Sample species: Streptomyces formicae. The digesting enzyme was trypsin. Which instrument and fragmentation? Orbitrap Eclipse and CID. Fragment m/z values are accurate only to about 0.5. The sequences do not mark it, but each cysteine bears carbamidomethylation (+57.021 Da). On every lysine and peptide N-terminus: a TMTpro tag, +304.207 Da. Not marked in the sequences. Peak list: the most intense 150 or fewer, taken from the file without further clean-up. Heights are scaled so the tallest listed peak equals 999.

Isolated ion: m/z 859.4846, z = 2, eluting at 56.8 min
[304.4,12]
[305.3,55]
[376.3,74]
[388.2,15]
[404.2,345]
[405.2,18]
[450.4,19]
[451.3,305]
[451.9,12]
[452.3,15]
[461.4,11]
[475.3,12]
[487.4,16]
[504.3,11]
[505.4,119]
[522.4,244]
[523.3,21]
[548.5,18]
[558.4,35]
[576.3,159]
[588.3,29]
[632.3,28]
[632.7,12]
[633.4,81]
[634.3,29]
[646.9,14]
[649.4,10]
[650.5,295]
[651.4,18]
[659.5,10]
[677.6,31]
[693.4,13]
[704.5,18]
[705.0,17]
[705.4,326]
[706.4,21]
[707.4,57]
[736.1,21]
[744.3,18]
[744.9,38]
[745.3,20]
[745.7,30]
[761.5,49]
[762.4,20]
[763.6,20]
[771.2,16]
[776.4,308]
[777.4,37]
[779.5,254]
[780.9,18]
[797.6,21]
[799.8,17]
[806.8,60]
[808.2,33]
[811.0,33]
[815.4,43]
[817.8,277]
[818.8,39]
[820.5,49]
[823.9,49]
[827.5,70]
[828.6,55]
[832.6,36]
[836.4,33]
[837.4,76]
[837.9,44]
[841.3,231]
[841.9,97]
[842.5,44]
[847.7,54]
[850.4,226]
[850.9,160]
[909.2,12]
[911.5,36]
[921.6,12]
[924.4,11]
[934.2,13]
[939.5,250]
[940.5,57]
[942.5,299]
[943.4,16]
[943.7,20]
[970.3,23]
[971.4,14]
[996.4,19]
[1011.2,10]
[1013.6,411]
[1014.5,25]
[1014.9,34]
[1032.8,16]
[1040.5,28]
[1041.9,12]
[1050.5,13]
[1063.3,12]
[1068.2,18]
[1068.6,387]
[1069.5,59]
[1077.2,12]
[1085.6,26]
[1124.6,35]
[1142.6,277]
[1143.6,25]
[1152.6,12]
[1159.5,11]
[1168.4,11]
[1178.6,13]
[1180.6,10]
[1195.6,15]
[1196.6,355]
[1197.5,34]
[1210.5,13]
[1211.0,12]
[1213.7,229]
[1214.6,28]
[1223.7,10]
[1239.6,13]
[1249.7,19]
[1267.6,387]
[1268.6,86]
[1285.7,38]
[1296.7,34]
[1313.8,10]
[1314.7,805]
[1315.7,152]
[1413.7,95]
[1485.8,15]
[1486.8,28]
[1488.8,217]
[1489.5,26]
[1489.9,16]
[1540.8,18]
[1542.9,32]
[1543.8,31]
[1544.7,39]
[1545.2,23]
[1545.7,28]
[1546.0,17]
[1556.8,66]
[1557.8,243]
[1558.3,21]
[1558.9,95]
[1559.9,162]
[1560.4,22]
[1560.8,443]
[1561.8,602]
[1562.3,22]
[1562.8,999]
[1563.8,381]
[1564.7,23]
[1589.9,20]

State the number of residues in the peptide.
It has 10 residues.

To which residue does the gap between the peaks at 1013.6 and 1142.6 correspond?
The residue matching the gap of 129.0 is glutamate (E), residue mass 129.0.

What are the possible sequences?
  VTAEAYEQAK, 99%

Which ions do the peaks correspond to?
1314.7 y9 | 1013.6 y6 | 1068.6 b7 | 1267.6 b9 | 1196.6 b8 | 404.2 b1 | 705.4 b4 | 776.4 b5 | 451.3 y1 | 942.5 y5 | 650.5 y3 | 1142.6 y7 | 779.5 y4 | 939.5 b6 | 522.4 y2 | 1213.7 y8 | 850.4 parent-H2O(2+) | 576.3 b3 | 1315.7 y9 M+1 | 505.4 b2 | 1268.6 b9 M+1 | 633.4 y3-NH3 | 376.3 a1 | 1069.5 b7 M+1 | 940.5 b6 M+1 | 761.5 y4-H2O | 777.4 b5 M+1 | 911.5 a6 | 1124.6 y7-H2O | 558.4 b3-H2O | 1296.7 y9-H2O | 1197.5 b8 M+1 | 634.3 y3-NH3 M+1 | 1040.5 a7 | 1214.6 y8 M+1 | 632.3 y3-H2O | 1014.5 y6 M+1 | 1143.6 y7 M+1 | 706.4 b4 M+1 | 523.3 y2 M+1 | 405.2 b1 M+1 | 651.4 y3 M+1 | 943.4 y5 M+1

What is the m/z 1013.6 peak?
The ion observed at m/z 1013.6 is y6. It represents the last 6 residues (AYEQAK), charge 1+.